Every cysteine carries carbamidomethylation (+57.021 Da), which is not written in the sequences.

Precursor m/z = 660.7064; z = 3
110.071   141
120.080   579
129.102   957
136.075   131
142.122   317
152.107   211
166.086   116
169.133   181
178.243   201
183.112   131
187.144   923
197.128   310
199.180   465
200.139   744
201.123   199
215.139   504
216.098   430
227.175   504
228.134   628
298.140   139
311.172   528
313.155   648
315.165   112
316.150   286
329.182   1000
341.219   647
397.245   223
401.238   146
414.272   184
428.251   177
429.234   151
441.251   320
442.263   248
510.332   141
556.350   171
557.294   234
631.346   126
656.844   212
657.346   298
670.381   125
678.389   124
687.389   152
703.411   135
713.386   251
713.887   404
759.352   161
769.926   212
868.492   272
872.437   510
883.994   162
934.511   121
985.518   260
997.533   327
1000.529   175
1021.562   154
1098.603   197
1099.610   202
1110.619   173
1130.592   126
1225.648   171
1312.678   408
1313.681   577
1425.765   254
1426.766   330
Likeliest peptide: LTNLLLSDIEGKEIKFF 0.99
Molecular formula: C93H150N20O27
Monoisotopic mass: 1979.0979 Da
Precursor mass error: -0.3 ppm
Bonds covered: 13 of 16
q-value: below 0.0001
Observed mass: 1979.097 Da
Residues whose order the peaks leave open: L1-T2, G11-E13
Labelled peaks:
F immonium	120.080
y1	166.086
internal LS-H2O	183.112
a2	187.144
b2-H2O	197.128
internal LL-CO	199.180
internal NL-CO	200.139
internal LS	201.123
b2	215.139
internal TN	216.098
internal LL	227.175
internal NL	228.134
internal LSD-H2O	298.140
b3-H2O	311.172
y2	313.155
internal EGK	315.165
internal LSD	316.150
b3	329.182
internal NLL	341.219
a4	414.272
internal IEGK	428.251
internal LLSD	429.234
y3	441.251
b4	442.263
y11++	656.844
y11++ 13C	657.346
y12++	713.386
b13++	713.887
y13++	769.926
y7	868.492
y8	997.533
y9	1110.619
y10	1225.648
y11	1312.678
y11 13C	1313.681
y12	1425.765
b13	1426.766

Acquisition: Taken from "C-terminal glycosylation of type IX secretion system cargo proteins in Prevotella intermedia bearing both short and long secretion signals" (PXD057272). organism=Prevotella intermedia ATCC 25611 = DSM 20706. The sample: strain: ATCC 25611; medium: brain-heart infusion and tryptic soy broth with hemin, vitamin K and cysteine; time: 24 h growth. Proteolytic enzyme: trypsin. Acquisition was done on Orbitrap Fusion Lumos.